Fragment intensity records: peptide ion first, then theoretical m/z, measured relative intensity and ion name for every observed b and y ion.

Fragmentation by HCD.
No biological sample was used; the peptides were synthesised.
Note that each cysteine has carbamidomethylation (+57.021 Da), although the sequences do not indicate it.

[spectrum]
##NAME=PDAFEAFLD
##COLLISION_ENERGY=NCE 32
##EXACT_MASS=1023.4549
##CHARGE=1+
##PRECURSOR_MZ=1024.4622
213.09	4199 <b2>
247.13	500 <y2>
284.12	9999 <b3>
431.19	3401 <b4>
560.24	3200 <b5>
631.27	6201 <b6>
778.34	1999 <b7>

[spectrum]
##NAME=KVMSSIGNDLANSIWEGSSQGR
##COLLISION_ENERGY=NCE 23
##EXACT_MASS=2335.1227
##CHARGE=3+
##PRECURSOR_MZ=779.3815
175.12	156 <y1>
232.14	625 <y2>
359.21	312 <b3>
360.20	312 <y3>
447.23	781 <y4>
453.71	1875 <y8²⁺>
466.73	312 <b9²⁺>
510.25	312 <y9²⁺>
523.27	156 <b10²⁺>
534.26	781 <y5>
558.79	312 <b11²⁺>
591.28	5000 <y6>
610.79	156 <y11²⁺>
615.81	312 <b12²⁺>
646.36	625 <b6>
659.33	2656 <b13²⁺>
715.87	469 <b14²⁺>
720.33	4062 <y7>
808.91	781 <b15²⁺>
817.42	156 <b8>
873.43	781 <b16²⁺>
901.94	156 <b17²⁺>
902.43	156 <y17²⁺>
906.41	9999 <y8>
932.45	781 <b9>
1019.49	937 <y9>
1045.53	625 <b10>
1106.52	469 <y10>
1116.57	937 <b11>
1220.57	625 <y11>
1230.61	469 <b12>
1291.60	312 <y12>
1317.65	781 <b13>
1430.73	1562 <b14>

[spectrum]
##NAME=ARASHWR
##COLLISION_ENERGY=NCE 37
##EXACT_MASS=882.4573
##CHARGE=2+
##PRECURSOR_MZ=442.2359
175.12	9999 <y1>
228.15	1500 <b2>
262.14	500 <b5²⁺>
293.15	300 <y4²⁺>
328.67	1000 <y5²⁺>
355.18	500 <b6²⁺>
361.20	2600 <y2>
386.21	600 <b4>
406.72	400 <y6²⁺>
498.26	1400 <y3>
523.27	8100 <b5>
585.29	3200 <y4>
656.33	7597 <y5>
709.35	500 <b6>

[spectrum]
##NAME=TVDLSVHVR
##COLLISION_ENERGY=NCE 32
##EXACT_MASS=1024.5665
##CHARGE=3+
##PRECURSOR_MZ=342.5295
175.12	4499 <y1>
201.12	9999 <b2>
206.13	1400 <y3²⁺>
255.66	500 <y4²⁺>
274.19	1200 <y2>
299.18	1000 <y5²⁺>
316.15	500 <b3>
355.72	400 <y6²⁺>
411.25	3701 <y3>
413.23	200 <y7²⁺>
510.31	1999 <y4>
597.35	7099 <y5>
710.43	800 <y6>
825.46	1200 <y7>

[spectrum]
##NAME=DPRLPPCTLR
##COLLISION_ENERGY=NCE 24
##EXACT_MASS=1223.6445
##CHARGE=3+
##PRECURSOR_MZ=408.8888
175.12	600 <y1>
195.13	200 <y3²⁺>
241.64	600 <b4²⁺>
288.20	900 <y2>
290.17	5000 <b5²⁺>
323.67	600 <y5²⁺>
338.69	1100 <b6²⁺>
369.19	900 <b3>
372.20	3798 <y6²⁺>
389.25	5297 <y3>
418.71	300 <b7²⁺>
428.74	100 <y7²⁺>
482.27	9999 <b4>
506.79	400 <y8²⁺>
549.28	5400 <y4>
555.32	500 <y9²⁺>
579.32	500 <b5>
646.33	8398 <y5>
743.39	400 <y6>

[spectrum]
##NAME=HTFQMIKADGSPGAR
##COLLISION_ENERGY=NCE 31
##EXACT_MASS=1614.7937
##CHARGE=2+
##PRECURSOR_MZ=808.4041
175.12	3332 <y1>
239.11	9999 <b2>
400.23	1666 <y4>
514.24	3332 <b4>
544.28	9164 <y6>
645.28	3332 <b5>
659.31	3332 <y7>
689.35	5834 <y13²⁺>
730.35	6664 <y8>
739.87	5834 <y14²⁺>
758.37	2500 <b6>
858.44	9164 <y9>
886.46	1666 <b7>
971.53	3332 <y10>
1072.52	1666 <b9>
1102.57	3332 <y11>
1230.63	3332 <y12>
1377.69	6664 <y13>
1478.74	2500 <y14>

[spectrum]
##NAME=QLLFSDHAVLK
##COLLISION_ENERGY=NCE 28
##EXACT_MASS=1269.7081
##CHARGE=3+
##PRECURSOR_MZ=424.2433
147.11	3000 <y1>
242.15	400 <b2>
260.20	1500 <y2>
284.18	1600 <y5²⁺>
341.70	800 <y6²⁺>
355.23	200 <b3>
359.27	700 <y3>
385.21	6298 <y7²⁺>
430.30	1700 <y4>
458.75	9999 <y8²⁺>
515.29	3000 <y9²⁺>
562.81	400 <b10²⁺>
567.36	1200 <y5>
571.83	200 <y10²⁺>
682.39	900 <y6>
769.42	3401 <y7>
916.49	1000 <y8>

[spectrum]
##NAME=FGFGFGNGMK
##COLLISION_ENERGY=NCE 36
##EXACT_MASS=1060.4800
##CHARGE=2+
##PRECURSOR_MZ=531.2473
147.11	2800 <y1>
205.10	5497 <b2>
278.15	500 <y2>
335.17	3200 <y3>
449.22	1600 <y4>
506.24	5200 <y5>
653.31	2500 <y6>
710.33	9999 <y7>
857.40	2099 <y8>
914.42	3701 <y9>

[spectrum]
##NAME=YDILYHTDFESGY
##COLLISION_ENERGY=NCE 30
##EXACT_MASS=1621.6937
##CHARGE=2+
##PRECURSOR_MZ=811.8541
182.08	9999 <y1>
239.10	6298 <y2>
279.10	3798 <b2>
326.13	2600 <y3>
392.18	2400 <b3>
455.18	200 <y4>
505.27	700 <b4>
668.33	400 <b5>
717.27	500 <y6>
805.39	1500 <b6>
906.44	1400 <b7>
955.38	900 <y8>
1021.46	1899 <b8>
1118.44	800 <y9>
1168.53	1500 <b9>
1231.53	700 <y10>
1297.57	2199 <b10>
1344.61	300 <y11>
1384.61	600 <b11>
1441.63	600 <b12>

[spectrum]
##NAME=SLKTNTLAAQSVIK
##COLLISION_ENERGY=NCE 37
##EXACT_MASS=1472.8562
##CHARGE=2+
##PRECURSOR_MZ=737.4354
147.11	7001 <y1>
201.12	2400 <b2>
260.20	7597 <y2>
329.22	1600 <b3>
359.27	2300 <y3>
415.24	600 <b8²⁺>
430.27	4399 <b4>
446.30	5400 <y4>
450.76	500 <b9²⁺>
544.31	1600 <b5>
574.36	3300 <y5>
637.38	4099 <y12²⁺>
645.39	7201 <y6>
716.43	8500 <y7>
758.44	1200 <b7>
829.51	7099 <y8>
900.51	1300 <b9>
930.56	4599 <y9>
1028.57	500 <b10>
1044.60	5898 <y10>
1115.61	500 <b11>
1145.65	9999 <y11>
1273.75	1400 <y12>